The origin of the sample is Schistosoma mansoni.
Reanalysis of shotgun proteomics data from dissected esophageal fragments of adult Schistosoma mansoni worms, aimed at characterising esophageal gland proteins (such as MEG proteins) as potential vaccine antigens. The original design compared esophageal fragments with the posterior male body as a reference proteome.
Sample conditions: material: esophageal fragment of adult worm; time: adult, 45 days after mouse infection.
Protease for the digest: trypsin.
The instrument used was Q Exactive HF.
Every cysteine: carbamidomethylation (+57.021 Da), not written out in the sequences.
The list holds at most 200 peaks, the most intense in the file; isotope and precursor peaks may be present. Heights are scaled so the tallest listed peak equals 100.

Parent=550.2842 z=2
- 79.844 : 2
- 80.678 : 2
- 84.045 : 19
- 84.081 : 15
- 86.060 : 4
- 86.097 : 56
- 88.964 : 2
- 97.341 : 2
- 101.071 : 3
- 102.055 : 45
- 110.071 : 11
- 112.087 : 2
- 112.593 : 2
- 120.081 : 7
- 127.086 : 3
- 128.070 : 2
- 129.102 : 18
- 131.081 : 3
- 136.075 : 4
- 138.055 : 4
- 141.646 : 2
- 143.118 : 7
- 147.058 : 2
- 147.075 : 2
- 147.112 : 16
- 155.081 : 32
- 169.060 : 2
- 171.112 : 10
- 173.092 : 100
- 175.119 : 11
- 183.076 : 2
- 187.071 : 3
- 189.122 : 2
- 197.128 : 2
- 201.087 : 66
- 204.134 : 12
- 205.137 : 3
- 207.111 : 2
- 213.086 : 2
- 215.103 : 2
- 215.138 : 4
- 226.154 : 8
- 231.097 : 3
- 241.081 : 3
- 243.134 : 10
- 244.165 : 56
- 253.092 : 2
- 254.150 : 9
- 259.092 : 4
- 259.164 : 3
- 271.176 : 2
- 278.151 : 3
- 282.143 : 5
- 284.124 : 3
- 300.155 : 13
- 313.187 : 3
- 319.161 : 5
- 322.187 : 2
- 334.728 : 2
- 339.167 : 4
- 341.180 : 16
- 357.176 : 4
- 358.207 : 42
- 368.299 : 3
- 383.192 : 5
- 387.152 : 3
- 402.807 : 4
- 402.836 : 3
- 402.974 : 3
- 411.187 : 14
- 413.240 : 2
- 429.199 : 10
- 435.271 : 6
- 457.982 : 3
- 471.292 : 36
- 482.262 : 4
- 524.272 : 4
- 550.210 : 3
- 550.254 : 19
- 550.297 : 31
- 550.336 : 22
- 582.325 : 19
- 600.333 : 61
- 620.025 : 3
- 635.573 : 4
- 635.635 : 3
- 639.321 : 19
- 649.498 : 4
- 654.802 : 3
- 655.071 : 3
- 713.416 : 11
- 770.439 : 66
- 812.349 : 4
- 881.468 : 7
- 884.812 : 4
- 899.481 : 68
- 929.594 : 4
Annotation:
- y(1), 147.112
- y(2), 244.165
- y(3), 358.207
- y(4), 471.292
- y(5), 600.333
- y(6), 713.416
- y(7), 770.439
- y(8), 899.481
- b(2), 201.087
- b(4), 387.152
- y(1)-H2O, 129.102
- y(2)-H2O, 226.154
- y(3)-NH3, 341.180
- y(5)-H2O, 582.325
- y(8)-H2O, 881.468
- b(2)-H2O, 183.076
- a(2), 173.092
- internal-GL-CO, 143.118
- internal-EG-H2O, 169.060
- internal-GL, 171.112
- internal-EG, 187.071
- internal-LE-CO, 215.138
- internal-EE-CO, 231.097
- internal-EE-H2O, 241.081
- internal-LE, 243.134
- internal-EE, 259.092
- internal-EGL-H2O, 282.143
- internal-EGL, 300.155
- internal-EIN-H2O, 339.167
- internal-EIN, 357.176
- internal-GLEI, 413.240
- internal-EEGL, 429.199
- imm. E-H2O, 84.045
- imm. K-NH3, 84.081
- imm. L/I, 86.097
- imm. E, 102.055
Peptide matches: {"AEEGLEINPK": "firm"}
Elemental formula: C47H78N12O18
Error: -1.7 ppm
Intensity explained: 71%
Backbone bonds with an ion: 8 of 9